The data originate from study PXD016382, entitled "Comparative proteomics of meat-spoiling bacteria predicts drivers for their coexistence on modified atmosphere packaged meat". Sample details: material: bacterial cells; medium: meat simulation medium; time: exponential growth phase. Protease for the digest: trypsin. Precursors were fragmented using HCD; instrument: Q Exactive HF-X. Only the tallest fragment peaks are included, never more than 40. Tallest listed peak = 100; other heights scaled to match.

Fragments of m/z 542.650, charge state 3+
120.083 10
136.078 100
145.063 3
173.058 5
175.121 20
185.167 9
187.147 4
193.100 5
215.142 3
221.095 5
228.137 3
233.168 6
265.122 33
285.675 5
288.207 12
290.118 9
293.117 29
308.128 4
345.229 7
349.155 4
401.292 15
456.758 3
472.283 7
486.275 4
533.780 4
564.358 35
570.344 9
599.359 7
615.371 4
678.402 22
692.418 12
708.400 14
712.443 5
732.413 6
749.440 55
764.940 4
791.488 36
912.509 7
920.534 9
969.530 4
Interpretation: RISEILAEEIPVEK
Conf.: 90%
Modified residues: none
Matched intensity: 6%
Organism: Carnobacterium maltaromaticum
Fragment annotation:
120.083 10 unknown
136.078 100 unknown
145.063 3 unknown
173.058 5 unknown
175.121 20 unknown
185.167 9 unknown
187.147 4 unknown
193.100 5 unknown
215.142 3 unknown
221.095 5 unknown
228.137 3 unknown
233.168 6 unknown
265.122 33 unknown
285.675 5 unknown
288.207 12 unknown
290.118 9 unknown
293.117 29 unknown
308.128 4 unknown
345.229 7 unknown
349.155 4 unknown
401.292 15 unknown
456.758 3 b8^2+
472.283 7 y4
486.275 4 b4
533.780 4 unknown
564.358 35 unknown
570.344 9 unknown
599.359 7 b5
615.371 4 unknown
678.402 22 unknown
692.418 12 unknown
708.400 14 unknown
712.443 5 b6
732.413 6 unknown
749.440 55 unknown
764.940 4 unknown
791.488 36 unknown
912.509 7 b8
920.534 9 unknown
969.530 4 unknown